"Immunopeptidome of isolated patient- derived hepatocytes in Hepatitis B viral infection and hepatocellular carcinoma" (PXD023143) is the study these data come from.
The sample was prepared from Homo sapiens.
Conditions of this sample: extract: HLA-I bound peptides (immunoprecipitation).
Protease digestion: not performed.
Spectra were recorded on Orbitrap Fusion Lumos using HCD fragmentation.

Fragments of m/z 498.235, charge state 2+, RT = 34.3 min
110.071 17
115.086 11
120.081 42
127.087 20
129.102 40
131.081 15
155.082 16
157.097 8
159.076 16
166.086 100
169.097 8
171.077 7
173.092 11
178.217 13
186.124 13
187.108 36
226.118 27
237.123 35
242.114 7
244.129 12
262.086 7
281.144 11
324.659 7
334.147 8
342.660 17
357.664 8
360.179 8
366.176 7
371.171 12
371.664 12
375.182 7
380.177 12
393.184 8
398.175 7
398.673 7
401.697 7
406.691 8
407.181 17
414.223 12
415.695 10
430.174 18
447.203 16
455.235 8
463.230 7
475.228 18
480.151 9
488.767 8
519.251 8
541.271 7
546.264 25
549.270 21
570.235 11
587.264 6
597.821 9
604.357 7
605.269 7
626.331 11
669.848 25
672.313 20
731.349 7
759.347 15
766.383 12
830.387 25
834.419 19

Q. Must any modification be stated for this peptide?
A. Yes. Present: oxidation on M3.

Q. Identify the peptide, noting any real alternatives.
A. GKM(ox)NPQSAF (confidence 0.99)

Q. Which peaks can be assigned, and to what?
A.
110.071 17 unknown
115.086 11 unknown
120.081 42 F immonium
127.087 20 unknown
129.102 40 unknown
131.081 15 unknown
155.082 16 unknown
157.097 8 unknown
159.076 16 unknown
166.086 100 y1
169.097 8 b2-NH3
171.077 7 unknown
173.092 11 unknown
178.217 13 unknown
186.124 13 b2
187.108 36 unknown
226.118 27 unknown
237.123 35 y2
242.114 7 unknown
244.129 12 unknown
262.086 7 unknown
281.144 11 unknown
324.659 7 unknown
334.147 8 unknown
342.660 17 unknown
357.664 8 unknown
360.179 8 unknown
366.176 7 unknown
371.171 12 b7-H2O²⁺
371.664 12 b7-NH3²⁺
375.182 7 unknown
380.177 12 b7²⁺
393.184 8 unknown
398.175 7 unknown
398.673 7 unknown
401.697 7 unknown
406.691 8 b8-H2O²⁺
407.181 17 b8-NH3²⁺
414.223 12 unknown
415.695 10 b8²⁺
430.174 18 b4-NH3
447.203 16 b4
455.235 8 unknown
463.230 7 unknown
475.228 18 unknown
480.151 9 unknown
488.767 8 unknown
519.251 8 unknown
541.271 7 unknown
546.264 25 unknown
549.270 21 y5
570.235 11 unknown
587.264 6 unknown
597.821 9 unknown
604.357 7 unknown
605.269 7 unknown
626.331 11 unknown
669.848 25 unknown
672.313 20 b6
731.349 7 a7
759.347 15 b7
766.383 12 b8-CH4SO
830.387 25 b8
834.419 19 unknown

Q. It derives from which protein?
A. Sterol carrier protein 2 (SCP2, P22307), residues 510 to 518.

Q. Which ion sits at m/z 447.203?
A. The annotation at m/z 447.203 is b4, which stands for the first 4 residues (GKMN), charge 1+.